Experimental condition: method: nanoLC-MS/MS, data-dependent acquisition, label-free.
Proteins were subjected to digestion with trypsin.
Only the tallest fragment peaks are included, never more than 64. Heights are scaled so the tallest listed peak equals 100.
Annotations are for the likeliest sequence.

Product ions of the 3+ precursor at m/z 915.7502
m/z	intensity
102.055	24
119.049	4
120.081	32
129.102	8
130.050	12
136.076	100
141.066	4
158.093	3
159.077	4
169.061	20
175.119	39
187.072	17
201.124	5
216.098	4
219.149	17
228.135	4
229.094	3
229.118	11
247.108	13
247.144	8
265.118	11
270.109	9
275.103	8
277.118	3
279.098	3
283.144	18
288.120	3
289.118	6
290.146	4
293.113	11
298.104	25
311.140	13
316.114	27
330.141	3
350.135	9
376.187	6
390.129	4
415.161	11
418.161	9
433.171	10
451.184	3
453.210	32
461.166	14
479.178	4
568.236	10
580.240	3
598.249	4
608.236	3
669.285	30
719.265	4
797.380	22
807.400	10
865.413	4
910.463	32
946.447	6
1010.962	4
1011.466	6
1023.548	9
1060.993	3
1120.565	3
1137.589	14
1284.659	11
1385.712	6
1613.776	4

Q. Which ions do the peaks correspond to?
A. a1 (102.06), Imm-F (120.08), Imm-Y (136.08), y1-NH3 (158.09), a2 (159.08), b2-H2O (169.06), y1 (175.12), b2 (187.07), internal-VE-CO (201.12), internal-NT (216.10), internal-FV-CO (219.15), internal-NI (228.14), internal-GGN (229.09), internal-VE (229.12), internal-FV (247.14), internal-EY-CO (265.12), internal-EY-H2O (275.10), internal-YD (279.10), internal-YF-CO (283.14), a3 (288.12), y2 (290.15), internal-EY (293.11), b3-H2O (298.10), internal-YF (311.14), b3 (316.11), internal-GGNT (330.14), internal-GEY (350.14), internal-FVE (376.19), a4 (451.18), y3 (453.21), b4-H2O (461.17), b4 (479.18), y4 (568.24), b5-H2O (608.24), y5 (669.29), y6 (797.38), y14²⁺ (807.40), y7 (910.46), y16²⁺ (946.45), y17²⁺ (1010.96), y17²⁺ iso1 (1011.47), y8 (1023.55), y9-NH3 (1120.57), y9 (1137.59), y10 (1284.66), y11 (1385.71)

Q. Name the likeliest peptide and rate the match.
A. EGEYFVEYDGGNTFNILKTDYDR (0.99)

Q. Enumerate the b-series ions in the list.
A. b2, b3 and b4.

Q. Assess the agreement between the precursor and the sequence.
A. From the calculated m/z, 915.7487, an error of +1.7 ppm follows.

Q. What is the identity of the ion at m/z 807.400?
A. Assignment for m/z 807.400: y14²⁺, i.e. the last 14 residues (GGNTFNILKTDYDR), charge 2+.

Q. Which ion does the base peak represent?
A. m/z 136.076 is labelled Imm-Y, which refers to the immonium ion of tyrosine.